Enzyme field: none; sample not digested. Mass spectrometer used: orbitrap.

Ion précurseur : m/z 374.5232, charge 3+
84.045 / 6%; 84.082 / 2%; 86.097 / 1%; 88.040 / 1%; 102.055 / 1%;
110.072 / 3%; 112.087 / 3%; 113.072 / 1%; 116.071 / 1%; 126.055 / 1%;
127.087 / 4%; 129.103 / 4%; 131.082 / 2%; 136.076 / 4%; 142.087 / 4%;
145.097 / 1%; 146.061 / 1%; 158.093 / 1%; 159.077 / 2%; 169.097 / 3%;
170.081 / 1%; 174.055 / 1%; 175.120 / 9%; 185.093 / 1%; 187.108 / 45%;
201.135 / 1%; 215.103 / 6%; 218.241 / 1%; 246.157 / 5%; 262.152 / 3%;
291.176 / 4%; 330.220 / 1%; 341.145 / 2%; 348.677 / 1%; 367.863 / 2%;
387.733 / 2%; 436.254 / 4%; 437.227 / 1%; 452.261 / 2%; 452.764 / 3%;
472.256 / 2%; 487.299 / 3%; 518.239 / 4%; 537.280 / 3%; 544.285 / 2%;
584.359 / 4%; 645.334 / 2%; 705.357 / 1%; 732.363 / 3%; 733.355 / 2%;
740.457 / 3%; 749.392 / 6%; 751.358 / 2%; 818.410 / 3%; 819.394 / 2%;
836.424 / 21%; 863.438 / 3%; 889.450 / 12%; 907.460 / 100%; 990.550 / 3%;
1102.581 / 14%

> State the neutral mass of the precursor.
(m/z − 1.00728) × 3 = 1120.548 Da.

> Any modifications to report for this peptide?
No, none.

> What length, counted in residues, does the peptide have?
Peptide length = 10 residues.

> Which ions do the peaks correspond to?
84.045	E-H2O immonium
88.040	a1
102.055	E immonium
112.087	R-NH3 immonium
131.082	int. AS-CO
158.093	y1-NH3
159.077	int. AS
175.120	y1
187.108	a2
215.103	b2
544.285	y4-NH3
645.334	y5-NH3
732.363	y6-NH3
749.392	y6
818.410	b8
819.394	y7-NH3
836.424	y7
889.450	y8-H2O
907.460	y8

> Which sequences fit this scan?
DVASSTTRER
Match probability: 99%
Competing matches: n/a

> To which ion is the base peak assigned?
m/z 907.460 is labelled y8, which refers to the last 8 residues (ASSTTRER), charge 1+.